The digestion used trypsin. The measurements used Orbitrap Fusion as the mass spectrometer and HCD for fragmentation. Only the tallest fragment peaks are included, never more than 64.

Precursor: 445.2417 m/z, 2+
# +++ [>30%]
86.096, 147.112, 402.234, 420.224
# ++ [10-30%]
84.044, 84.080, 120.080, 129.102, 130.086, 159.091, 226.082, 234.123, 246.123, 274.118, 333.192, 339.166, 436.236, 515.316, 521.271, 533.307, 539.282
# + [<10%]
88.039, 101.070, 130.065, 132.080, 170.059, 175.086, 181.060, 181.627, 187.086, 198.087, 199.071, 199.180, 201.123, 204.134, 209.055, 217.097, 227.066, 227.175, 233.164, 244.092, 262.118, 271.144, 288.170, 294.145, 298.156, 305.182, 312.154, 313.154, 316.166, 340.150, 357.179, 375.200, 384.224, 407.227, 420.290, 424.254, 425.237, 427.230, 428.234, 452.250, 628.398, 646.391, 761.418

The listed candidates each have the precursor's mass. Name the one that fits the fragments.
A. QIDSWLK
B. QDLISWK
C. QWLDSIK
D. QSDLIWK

Answer B: QDLISWK. For the b and y ions, the match counts are 4 for A, 8 for B, 4 for C and 3 for D.

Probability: 98%
Marked peaks:
- 147.11: y1
- 333.19: y2
- 420.22: y3
- 533.31: y4
- 646.39: y5
- 761.42: y6
- 244.09: b2
- 357.18: b3
- 129.10: y1-H2O
- 130.09: y1-NH3
- 316.17: y2-NH3
- 226.08: b2-H2O
- 227.07: b2-NH3
- 339.17: b3-H2O
- 340.15: b3-NH3
- 452.25: b4-H2O
- 539.28: b5-H2O
- 101.07: a1
- 436.24: p-H2O++
- 199.18: internal LI-CO
- 201.12: internal IS
- 227.18: internal LI
- 246.12: internal SW-CO
- 274.12: internal SW
- 84.04: imm Q-NH3
- 84.08: imm K-NH3
- 86.10: imm L/I
- 88.04: imm D
- 159.09: imm W
Probably co-isolated: NFLLPTGK, charge 2, m/z 445.26; its peaks: y2 204.13, b2 262.12, y3 305.18, b3 375.20, y4 402.23, y5 515.32, y6 628.40